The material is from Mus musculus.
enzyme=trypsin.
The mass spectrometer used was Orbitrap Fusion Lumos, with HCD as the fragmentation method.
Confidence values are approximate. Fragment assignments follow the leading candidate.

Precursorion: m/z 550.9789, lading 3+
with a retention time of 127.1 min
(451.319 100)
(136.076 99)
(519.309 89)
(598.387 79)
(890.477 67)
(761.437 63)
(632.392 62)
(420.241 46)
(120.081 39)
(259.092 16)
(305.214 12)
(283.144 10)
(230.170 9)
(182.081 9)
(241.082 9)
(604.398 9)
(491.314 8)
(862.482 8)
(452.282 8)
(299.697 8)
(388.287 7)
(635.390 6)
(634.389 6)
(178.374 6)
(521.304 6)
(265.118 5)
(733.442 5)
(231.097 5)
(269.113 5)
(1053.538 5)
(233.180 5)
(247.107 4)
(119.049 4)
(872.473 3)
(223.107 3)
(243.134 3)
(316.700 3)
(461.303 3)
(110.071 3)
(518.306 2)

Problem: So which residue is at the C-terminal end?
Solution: K, lysine.

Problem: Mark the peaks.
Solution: 451.319 = y1, 598.387 = y2, 299.697 = y2++, 420.241 = b1, 519.309 = b2, 632.392 = b3, 761.437 = b4, 890.477 = b5, 1053.538 = b6, 872.473 = b5-H2O, 491.314 = a2, 604.398 = a3, 733.442 = a4, 862.482 = a5, 231.097 = int(EE-CO), 241.082 = int(EE-H2O), 243.134 = int(IE), 259.092 = int(EE), 120.081 = F immonium, 136.076 = Y immonium, 305.214 = cleaved tag

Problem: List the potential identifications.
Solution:
#1 (tmtpro)-DVIEEYFK(tmtpro), probability 99%

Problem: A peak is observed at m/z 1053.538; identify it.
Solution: m/z 1053.538 is labelled b6, which refers to the first 6 residues (DVIEEY), charge 1+.